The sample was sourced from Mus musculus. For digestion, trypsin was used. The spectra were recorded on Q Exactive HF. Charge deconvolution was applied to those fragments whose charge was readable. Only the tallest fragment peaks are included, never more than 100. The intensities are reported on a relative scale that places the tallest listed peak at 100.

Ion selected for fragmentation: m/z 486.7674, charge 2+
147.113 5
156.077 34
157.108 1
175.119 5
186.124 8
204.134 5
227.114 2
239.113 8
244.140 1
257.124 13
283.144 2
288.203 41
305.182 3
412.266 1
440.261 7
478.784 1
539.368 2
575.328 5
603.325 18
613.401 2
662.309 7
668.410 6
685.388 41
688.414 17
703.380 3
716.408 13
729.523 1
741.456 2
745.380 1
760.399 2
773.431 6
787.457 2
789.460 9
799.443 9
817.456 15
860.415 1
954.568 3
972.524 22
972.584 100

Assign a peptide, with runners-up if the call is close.
1. RSPVYITH (almost certain)

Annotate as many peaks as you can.
156.077 y1, 972.524 p, 603.325 b5, 688.414 a6, 817.456 b7, 257.124 y2, 716.408 b6, 789.460 a7, 799.443 b7-H2O, 239.113 y2-H2O, 440.261 b4, 575.328 a5, 227.114 b2-NH3, 412.266 a4, 244.140 b2